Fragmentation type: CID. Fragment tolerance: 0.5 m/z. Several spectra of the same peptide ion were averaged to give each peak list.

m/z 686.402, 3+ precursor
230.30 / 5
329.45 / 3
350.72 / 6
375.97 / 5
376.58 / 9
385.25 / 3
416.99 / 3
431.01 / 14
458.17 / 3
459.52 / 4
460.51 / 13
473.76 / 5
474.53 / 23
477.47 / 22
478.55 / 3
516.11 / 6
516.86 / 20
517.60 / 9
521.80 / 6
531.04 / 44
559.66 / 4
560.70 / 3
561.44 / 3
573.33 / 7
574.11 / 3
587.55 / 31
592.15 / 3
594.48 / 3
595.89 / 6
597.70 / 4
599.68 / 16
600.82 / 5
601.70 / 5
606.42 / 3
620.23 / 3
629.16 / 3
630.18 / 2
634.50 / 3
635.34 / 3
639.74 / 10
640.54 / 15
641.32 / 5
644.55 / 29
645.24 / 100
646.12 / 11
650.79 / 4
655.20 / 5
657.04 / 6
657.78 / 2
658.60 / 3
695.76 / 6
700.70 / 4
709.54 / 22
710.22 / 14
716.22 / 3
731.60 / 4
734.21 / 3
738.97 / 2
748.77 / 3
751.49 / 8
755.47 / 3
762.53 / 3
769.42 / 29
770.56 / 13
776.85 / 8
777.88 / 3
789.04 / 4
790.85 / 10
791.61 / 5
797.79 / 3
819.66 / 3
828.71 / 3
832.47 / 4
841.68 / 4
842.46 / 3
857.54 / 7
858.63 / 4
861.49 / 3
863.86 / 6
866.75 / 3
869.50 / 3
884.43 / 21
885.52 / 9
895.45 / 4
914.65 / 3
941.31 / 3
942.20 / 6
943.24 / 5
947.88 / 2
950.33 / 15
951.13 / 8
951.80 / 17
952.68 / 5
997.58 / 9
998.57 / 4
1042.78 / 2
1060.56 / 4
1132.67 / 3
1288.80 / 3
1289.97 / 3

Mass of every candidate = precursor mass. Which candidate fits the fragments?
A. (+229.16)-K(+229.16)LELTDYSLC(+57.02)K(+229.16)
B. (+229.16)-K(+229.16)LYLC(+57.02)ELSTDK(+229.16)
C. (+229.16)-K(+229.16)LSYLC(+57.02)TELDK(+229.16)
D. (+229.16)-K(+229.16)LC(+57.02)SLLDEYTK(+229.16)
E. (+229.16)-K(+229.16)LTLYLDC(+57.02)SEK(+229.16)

D, (+229.16)-K(+229.16)LC(+57.02)SLLDEYTK(+229.16). b and y ions that find a matching peak: 6 for A, 8 for B, 7 for C, 21 for D and 11 for E.

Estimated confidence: 99%
Fragment ions:
ion	m/z
y1	376.58
b3++	431.01
y2-NH3	460.51
b4++	474.53
y2	477.47
y2 M+1	478.55
b5++	531.04
b1 or b6++	587.55
y8++	599.68
y3	640.54
b7++	645.24
b8++	709.54
y4-H2O	751.49
y4	769.42
y4 M+1	770.56
b9++	790.85
y5	884.43
y5 M+1	885.52
y6	997.58
y6 M+1	998.57
b7	1288.80